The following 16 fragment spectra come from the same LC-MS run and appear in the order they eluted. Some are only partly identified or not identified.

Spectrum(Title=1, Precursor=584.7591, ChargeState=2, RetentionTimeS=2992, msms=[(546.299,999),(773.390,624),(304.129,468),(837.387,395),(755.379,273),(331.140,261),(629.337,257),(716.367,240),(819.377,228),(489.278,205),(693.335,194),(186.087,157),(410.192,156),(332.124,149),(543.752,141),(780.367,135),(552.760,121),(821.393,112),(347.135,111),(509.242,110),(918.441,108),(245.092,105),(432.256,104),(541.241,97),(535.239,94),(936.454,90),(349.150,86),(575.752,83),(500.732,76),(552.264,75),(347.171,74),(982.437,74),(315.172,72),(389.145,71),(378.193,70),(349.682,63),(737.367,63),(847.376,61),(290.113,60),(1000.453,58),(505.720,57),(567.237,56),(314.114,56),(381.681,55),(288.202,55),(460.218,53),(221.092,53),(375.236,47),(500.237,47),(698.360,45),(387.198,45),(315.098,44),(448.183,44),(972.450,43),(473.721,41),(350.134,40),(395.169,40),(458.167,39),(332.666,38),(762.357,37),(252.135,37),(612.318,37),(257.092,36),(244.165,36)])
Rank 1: N[-17.0265]AYGSM[+15.9949]GGGSLR (tentative)
Peak assignments:
mz,ion
221.092,int YG
288.202,y2
304.129,a3
314.114,b3-H2O
315.098,b3-NH3
315.172,y7-CH4SO^2+
332.124,b3
347.171,y7^2+
375.236,y3
381.681,y8-H2O^2+
389.145,b4
410.192,y9-H2O^2+
432.256,y4
458.167,b5-H2O
489.278,y5
500.732,y10^2+
546.299,y6
552.760,parent-CH4SO^2+
575.752,parent-H2O^2+
629.337,y7-CH4SO
693.335,y7
716.367,y8-CH4SO
762.357,y8-H2O
773.390,y9-CH4SO
780.367,y8
819.377,y9-H2O
837.387,y9
936.454,y10-CH4SO
982.437,y10-H2O
1000.453,y10

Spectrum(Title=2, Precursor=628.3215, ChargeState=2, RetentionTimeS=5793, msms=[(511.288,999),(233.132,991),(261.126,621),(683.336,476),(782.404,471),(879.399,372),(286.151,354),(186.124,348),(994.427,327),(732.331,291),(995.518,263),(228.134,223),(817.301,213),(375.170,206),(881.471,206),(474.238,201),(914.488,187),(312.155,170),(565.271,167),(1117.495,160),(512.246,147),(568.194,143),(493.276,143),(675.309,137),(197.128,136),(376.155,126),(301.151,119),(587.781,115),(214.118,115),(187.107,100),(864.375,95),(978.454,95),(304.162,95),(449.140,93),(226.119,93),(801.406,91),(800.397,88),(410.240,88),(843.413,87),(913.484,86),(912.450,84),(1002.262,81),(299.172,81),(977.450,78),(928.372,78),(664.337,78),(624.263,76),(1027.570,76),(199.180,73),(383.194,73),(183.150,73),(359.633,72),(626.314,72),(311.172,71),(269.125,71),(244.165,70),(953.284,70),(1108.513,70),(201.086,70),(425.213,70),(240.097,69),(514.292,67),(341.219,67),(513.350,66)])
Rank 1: M[+15.9949]LNVVGDPID[-18.0106]GK (leaning)
Peak assignments:
mz,ion
186.124,y2-H2O
187.107,y2-NH3
197.128,b2-CH4SO
214.118,int NV
228.134,int LN
233.132,a2
261.126,b2
301.151,y3
311.172,b3-CH4SO
375.170,b3
383.194,y8-NH3^2+
410.240,b4-CH4SO
474.238,b4
493.276,y5-H2O
511.288,y5
626.314,y6
683.336,y7
782.404,y8
881.471,y9
995.518,y10

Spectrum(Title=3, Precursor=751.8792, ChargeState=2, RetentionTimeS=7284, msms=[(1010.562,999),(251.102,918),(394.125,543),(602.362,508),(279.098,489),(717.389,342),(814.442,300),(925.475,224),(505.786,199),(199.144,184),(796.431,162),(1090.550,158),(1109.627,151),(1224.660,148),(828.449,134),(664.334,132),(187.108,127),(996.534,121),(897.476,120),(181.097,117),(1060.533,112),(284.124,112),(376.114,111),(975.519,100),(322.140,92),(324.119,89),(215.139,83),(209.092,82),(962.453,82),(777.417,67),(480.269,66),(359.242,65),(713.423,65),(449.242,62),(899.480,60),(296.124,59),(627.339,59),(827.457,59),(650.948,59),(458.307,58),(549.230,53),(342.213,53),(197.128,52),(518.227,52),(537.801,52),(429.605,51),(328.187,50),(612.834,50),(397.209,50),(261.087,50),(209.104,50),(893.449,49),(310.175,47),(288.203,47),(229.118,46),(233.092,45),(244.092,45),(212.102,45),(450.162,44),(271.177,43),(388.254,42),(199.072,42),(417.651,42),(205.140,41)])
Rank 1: DYDVLT[-18.0106]PDGSVALR (fairly confident)
Elemental formula: C66H103N17O23
Calculated mass: 1501.7413 Da
From protein: Thioredoxin peroxidase (CT1492, Q8KCD0)
Protein's organism: Chlorobaculum tepidum
Peak assignments:
mz,ion
181.097,int T[-18.0106]P
187.108,int SV
197.128,int LT[-18.0106]
251.102,a2
261.087,b2-H2O
271.177,y2-NH3
279.098,b2
288.203,y2
296.124,int T[-18.0106]PD
328.187,int DVL
342.213,y3-NH3
359.242,y3
376.114,b3-H2O
394.125,b3
449.242,y9^2+
458.307,y4
505.786,y10^2+
602.362,y6
612.834,y12^2+
717.389,y7
796.431,y8-H2O
814.442,y8
897.476,y9
1010.562,y10
1109.627,y11
1224.660,y12

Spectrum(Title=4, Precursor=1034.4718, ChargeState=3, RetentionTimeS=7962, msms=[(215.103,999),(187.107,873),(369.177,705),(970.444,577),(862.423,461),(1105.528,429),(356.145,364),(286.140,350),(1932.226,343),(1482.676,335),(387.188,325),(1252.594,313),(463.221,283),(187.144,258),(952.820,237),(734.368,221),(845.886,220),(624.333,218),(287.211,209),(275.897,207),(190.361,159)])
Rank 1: DVATITDGPEEVNNYTEFGWGAASGEKDK isolated at M+1 (fairly confident)
Elemental formula: C134H198N34O51
Calculated mass: 3099.3945 Da
From protein: AcrB/AcrD/AcrF family protein (CT2047, Q8KAV4)
Protein's organism: Chlorobaculum tepidum
Peak assignments:
mz,ion
187.107,a2
215.103,b2
286.140,b3
356.145,int PEE
369.177,b4-H2O
387.188,b4
734.368,y7
862.423,y9
1105.528,y11
1252.594,y12
1482.676,y14

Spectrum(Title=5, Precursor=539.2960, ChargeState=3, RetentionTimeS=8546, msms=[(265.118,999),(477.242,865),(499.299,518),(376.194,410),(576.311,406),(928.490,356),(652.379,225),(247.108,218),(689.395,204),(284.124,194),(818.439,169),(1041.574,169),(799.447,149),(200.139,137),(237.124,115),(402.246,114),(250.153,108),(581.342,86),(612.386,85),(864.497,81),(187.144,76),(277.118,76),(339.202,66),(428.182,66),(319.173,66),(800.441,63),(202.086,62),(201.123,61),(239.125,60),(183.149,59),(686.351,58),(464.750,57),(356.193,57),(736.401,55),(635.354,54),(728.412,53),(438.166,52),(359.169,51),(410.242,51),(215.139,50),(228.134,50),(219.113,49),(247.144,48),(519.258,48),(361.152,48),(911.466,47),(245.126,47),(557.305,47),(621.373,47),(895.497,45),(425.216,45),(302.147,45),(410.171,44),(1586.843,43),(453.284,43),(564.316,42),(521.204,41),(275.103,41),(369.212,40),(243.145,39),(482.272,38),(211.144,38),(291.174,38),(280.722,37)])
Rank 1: NIQYSLPADIPGLGR isolated at M+2 (confident)
Elemental formula: C72H116N20O22
Calculated mass: 1612.8573 Da
From protein: Fumarate hydratase class I (fumA, Q8KE57)
Protein's organism: Chlorobaculum tepidum
Peak assignments:
mz,ion
200.139,a2
228.134,b2
250.153,y5^2+
356.193,b3
402.246,y4
482.272,y5-NH3
499.299,y5
519.258,b4
612.386,y6
895.497,y9

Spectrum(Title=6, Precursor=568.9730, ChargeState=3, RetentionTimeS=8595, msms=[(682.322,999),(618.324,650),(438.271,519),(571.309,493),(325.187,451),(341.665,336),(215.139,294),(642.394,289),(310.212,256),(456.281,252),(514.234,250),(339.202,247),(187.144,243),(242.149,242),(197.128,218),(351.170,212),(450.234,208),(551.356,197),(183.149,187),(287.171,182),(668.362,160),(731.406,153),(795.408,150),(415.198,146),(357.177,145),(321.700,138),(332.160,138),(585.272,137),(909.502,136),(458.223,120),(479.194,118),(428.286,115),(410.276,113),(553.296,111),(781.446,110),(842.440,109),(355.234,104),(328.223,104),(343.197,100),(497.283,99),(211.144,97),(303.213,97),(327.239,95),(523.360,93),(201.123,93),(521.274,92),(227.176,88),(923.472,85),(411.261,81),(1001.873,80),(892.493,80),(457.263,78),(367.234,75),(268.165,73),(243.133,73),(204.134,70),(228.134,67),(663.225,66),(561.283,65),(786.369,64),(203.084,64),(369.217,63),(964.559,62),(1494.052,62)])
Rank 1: LTLENPLQLPAYM[+15.9949]GK isolated at M+1 (confident)
Elemental formula: C77H126N18O23S
Calculated mass: 1702.8964 Da
From protein: Chlorosome envelope protein X (csmX, Q8KEN5)
Protein's organism: Chlorobaculum tepidum
Peak assignments:
mz,ion
183.149,int PL-CO
187.144,a2
197.128,b2-H2O
204.134,y2
211.144,int PL
215.139,b2
242.149,int LQ
243.133,int LE
287.171,y3-CH4SO
310.212,b3-H2O
325.187,int NPL
328.223,b3
332.160,int PAY
339.202,int PLQ
341.665,y6^2+
351.170,y3
355.234,int LQL
357.177,int LEN
450.234,y4-CH4SO
457.263,b4
458.223,int TLEN
479.194,int PAYM[+15.9949]
514.234,y4
521.274,y5-CH4SO
553.296,b5-H2O
571.309,b5
585.272,y5
618.324,y6-CH4SO
668.362,b6
682.322,y6
731.406,y7-CH4SO
781.446,b7
795.408,y7
909.502,b8
923.472,y8

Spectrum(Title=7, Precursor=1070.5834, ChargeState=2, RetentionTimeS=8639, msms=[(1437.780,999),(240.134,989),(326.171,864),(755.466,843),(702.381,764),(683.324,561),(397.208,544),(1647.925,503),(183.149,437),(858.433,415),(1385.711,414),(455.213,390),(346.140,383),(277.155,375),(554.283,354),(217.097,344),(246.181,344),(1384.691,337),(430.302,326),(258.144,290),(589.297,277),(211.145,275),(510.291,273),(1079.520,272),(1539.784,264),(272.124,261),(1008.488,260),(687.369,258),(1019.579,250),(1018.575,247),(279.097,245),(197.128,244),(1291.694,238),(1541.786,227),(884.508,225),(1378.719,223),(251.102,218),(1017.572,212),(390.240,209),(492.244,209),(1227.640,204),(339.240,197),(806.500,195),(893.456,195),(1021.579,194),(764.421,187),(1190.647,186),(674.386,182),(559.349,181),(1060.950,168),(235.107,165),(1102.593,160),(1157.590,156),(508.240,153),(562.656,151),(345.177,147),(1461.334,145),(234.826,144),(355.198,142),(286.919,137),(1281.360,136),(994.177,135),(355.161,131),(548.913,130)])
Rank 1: FSEKPIPIDEVEPVEAIVK isolated at M+1 (confident)
Elemental formula: C99H159N21O31
Calculated mass: 2138.1511 Da
From protein: Glutamate synthase [NADPH] large chain (gltB, Q8KFC6)
Protein's organism: Chlorobaculum tepidum
Peak assignments:
mz,ion
217.097,b2-H2O
235.107,b2
246.181,y2
326.171,int PID
339.240,int KPI
345.177,int SEK
346.140,b3-H2O
355.198,int EKP
397.208,int PVEA
430.302,y4
455.213,int PIDE
492.244,b4
510.291,int PVEAI
554.283,int PIDEV
559.349,y5
589.297,b5
674.386,a6
683.324,int PIDEVE
702.381,b6
755.466,y7
884.508,y8
1227.640,y11
1384.691,b12
1437.780,y13
1647.925,y15

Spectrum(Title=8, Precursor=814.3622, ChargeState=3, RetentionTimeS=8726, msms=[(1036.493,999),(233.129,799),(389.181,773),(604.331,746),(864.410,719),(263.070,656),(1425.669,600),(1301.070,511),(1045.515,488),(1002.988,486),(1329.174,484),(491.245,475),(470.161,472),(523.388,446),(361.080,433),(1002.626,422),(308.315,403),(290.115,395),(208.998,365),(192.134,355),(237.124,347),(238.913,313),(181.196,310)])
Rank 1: M[+15.9949]DSEYFNIPYQTAMEINETK isolated at M+1 (fairly confident)
Elemental formula: C106H158N24O38S2
Calculated mass: 2439.0610 Da
From protein: S-adenosylmethionine:tRNA ribosyltransferase-isomerase (queA-2, Q8KCU4)
Protein's organism: Chlorobaculum tepidum
Peak assignments:
mz,ion
237.124,y4-H2O^2+
263.070,b2
389.181,int PYQ
491.245,y4
604.331,y5
864.410,y7
1036.493,y9

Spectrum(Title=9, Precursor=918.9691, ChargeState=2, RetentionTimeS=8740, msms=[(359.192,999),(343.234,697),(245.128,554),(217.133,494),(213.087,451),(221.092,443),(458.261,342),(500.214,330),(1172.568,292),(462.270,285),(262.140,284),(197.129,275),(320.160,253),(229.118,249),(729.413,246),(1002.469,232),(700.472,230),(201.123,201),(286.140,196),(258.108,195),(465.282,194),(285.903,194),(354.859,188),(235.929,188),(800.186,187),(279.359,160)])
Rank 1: YGVEVVQEMATGIDPVK isolated at M+2 (fairly confident)
Elemental formula: C81H131N19O27S
Calculated mass: 1833.9183 Da
From protein: Sulfide dehydrogenase, flavoprotein subunit (fccB-1, Q8KDN1)
Protein's organism: Chlorobaculum tepidum
Peak assignments:
mz,ion
221.092,b2
286.140,int GVE
320.160,b3
343.234,y3
458.261,y4
729.413,y7

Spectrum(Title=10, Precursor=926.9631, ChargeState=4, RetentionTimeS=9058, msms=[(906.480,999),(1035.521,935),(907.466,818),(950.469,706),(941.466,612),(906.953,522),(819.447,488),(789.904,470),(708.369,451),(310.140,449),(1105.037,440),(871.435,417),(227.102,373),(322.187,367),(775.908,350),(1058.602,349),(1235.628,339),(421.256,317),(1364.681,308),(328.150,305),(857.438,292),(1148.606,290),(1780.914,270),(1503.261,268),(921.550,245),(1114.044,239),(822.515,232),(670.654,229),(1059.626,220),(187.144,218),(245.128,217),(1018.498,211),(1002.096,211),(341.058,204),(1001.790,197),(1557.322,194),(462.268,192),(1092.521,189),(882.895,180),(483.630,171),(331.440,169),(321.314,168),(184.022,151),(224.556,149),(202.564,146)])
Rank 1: GEVLRVPVAHGEGNYYASPETIESLESNGQVVFR isolated at M+1 (fairly confident)
Elemental formula: C163H251N45O54
Calculated mass: 3702.8278 Da
From protein: Phosphoribosylformylglycinamidine synthase subunit PurQ (purQ, Q8KCS5)
Protein's organism: Chlorobaculum tepidum
Peak assignments:
mz,ion
227.102,int PE
310.140,int PET-H2O
322.187,y2
328.150,int PET
421.256,y3
708.369,b14^2+
789.904,b15^2+
819.447,y7
871.435,b16^2+
906.480,y8
906.953,b17^2+
921.550,b9
941.466,b18-H2O^2+
950.469,b18^2+
1018.498,y9-NH3
1035.521,y9
1058.602,b10
1105.037,b21-H2O^2+
1114.044,b21^2+
1148.606,y10
1235.628,y11
1364.681,y12

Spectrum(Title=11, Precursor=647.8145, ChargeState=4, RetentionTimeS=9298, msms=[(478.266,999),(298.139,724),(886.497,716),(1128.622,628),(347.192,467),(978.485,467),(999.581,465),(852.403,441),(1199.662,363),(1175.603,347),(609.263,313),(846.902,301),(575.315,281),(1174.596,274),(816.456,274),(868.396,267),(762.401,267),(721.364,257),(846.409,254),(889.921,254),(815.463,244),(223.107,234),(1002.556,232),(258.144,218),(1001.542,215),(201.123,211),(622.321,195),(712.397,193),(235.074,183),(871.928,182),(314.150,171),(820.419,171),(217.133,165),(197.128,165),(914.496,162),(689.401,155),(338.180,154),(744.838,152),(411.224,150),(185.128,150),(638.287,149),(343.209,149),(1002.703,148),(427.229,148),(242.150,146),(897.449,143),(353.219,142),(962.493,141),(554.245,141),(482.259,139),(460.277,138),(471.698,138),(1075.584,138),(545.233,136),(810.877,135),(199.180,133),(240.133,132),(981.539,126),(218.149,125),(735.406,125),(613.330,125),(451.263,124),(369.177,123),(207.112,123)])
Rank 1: TM[+15.9949]HHFGQSFQPVPVTDPFEELK isolated at M+1 (tentative)
Peak assignments:
mz,ion
471.698,b8^2+
545.233,b9^2+
609.263,b10^2+
762.401,y6
846.902,b15-H2O^2+
978.485,y8
1174.596,y10
1175.603,y10 isotope

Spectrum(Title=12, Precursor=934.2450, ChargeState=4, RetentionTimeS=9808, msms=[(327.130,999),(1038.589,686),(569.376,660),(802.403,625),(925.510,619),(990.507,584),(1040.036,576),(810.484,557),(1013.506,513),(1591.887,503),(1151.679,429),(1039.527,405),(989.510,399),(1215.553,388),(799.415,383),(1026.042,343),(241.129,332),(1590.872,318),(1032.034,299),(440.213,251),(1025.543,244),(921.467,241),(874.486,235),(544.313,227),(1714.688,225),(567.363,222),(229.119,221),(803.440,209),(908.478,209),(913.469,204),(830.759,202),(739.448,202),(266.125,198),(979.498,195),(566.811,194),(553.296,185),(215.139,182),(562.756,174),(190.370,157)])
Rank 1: TRPELAMVDSDKGITNLHVPNDIIIDASM[+15.9949]PVVVR isolated at M+2 (fairly confident)
Elemental formula: C161H271N45O52S2
Calculated mass: 3730.9386 Da
From protein: Isocitrate dehydrogenase [NADP] (icd, Q8KFH5)
Protein's organism: Chlorobaculum tepidum
Peak assignments:
mz,ion
241.129,b2-NH3
327.130,int PND
440.213,int PNDI
553.296,int PNDII
569.376,y5
739.448,y7-CH4SO
799.415,b7
803.440,y7
810.484,y8-CH4SO
874.486,y8
908.478,y33^4+
921.467,b17^2+
925.510,y9-CH4SO
989.510,y9
990.507,y9 isotope
1013.506,b9
1038.589,y10-CH4SO
1039.527,b19^2+
1040.036,b19^2+ isotope
1151.679,y11-CH4SO
1215.553,b11
1590.872,y15-CH4SO
1591.887,y15-CH4SO isotope

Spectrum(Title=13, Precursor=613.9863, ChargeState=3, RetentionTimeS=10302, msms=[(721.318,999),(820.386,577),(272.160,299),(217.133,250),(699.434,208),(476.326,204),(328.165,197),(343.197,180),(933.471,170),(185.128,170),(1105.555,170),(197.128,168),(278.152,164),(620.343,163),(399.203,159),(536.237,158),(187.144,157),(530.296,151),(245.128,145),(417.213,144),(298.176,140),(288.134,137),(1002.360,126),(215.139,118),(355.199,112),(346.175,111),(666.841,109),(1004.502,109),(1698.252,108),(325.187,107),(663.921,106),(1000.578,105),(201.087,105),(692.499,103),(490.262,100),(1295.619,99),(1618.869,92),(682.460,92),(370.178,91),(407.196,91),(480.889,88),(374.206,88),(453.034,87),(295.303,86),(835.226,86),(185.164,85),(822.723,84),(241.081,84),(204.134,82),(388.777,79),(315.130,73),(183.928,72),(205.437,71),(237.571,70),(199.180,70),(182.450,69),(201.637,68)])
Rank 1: SALAFPFTAIVGQEEMK isolated at M+1 (confident)
Elemental formula: C84H131N19O25S
Calculated mass: 1837.9284 Da
From protein: Magnesium-chelatase 38 kDa subunit (bchI, Q93SW1)
Protein's organism: Chlorobaculum tepidum
Peak assignments:
mz,ion
272.160,b3
278.152,y2
315.130,int GQE
325.187,b4-H2O
328.165,int PFT-H2O
343.197,b4
346.175,int PFT
407.196,y3
417.213,int PFTA
490.262,b5
530.296,int PFTAI
536.237,y4
721.318,y6
820.386,y7
933.471,y8
1004.502,y9
1105.555,y10

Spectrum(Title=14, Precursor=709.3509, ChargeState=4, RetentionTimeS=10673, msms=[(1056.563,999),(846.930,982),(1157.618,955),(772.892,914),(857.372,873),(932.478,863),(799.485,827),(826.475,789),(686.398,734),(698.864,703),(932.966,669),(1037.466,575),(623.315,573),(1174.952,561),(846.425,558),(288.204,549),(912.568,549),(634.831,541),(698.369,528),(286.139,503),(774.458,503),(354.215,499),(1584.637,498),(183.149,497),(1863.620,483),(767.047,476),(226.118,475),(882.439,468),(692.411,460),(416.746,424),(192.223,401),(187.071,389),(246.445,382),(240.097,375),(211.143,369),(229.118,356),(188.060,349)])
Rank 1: ADWQGLDALTAFMQQTTESHLDKVK isolated at M+1 (fairly confident)
Elemental formula: C124H193N33O41S
Calculated mass: 2832.3752 Da
From protein: Phospholipid/glycerol acyltransferase domain-containing protein (CT0967, Q8KDS7)
Protein's organism: Chlorobaculum tepidum
Peak assignments:
mz,ion
187.071,b2
286.139,int GLD
634.831,y11-NH3^2+
698.369,y12-H2O^2+
698.864,y12-NH3^2+
772.892,y13^2+
826.475,y7
846.425,y14^2+
846.930,y14^2+ isotope
857.372,b8
932.478,y16^2+
1056.563,y9
1157.618,y10

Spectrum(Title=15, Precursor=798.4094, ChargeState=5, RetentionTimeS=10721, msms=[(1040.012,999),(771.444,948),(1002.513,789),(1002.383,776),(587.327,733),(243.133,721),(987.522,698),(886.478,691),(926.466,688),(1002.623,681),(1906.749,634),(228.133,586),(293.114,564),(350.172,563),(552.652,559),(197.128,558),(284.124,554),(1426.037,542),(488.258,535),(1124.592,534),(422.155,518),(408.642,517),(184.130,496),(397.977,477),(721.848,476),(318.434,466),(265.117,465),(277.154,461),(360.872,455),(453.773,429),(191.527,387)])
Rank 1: KPGKLPADVVQLEYELEYGTDKIEM[+15.9949]HTDALVQGQR isolated at M+1 (tentative)
Peak assignments:
mz,ion
284.124,int PAD
422.155,int EYE
453.773,b9^2+
488.258,y4
587.327,y5
771.444,y7
886.478,y8
987.522,y9
1124.592,y10

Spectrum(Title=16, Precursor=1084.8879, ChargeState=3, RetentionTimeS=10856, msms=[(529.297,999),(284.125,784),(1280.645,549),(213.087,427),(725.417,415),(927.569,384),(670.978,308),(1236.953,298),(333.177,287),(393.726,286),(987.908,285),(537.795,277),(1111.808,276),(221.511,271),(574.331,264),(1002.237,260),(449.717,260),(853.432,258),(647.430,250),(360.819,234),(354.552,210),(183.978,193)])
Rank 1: AEWAGIGSVTVLDYLPDALPDANGTPVPVEGK isolated at M+1 (tentative)
Peak assignments:
mz,ion
284.125,int PDA
333.177,y3
529.297,y5
725.417,y7
853.432,b9-H2O
1280.645,y13

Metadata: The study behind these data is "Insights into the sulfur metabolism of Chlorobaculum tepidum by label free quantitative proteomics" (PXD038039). This sample is of Chlorobaculum tepidum TLS origin. Sample details: material: whole cell lysate; time: 40 hours post incubation. The digestion used trypsin. The fragments were produced by HCD.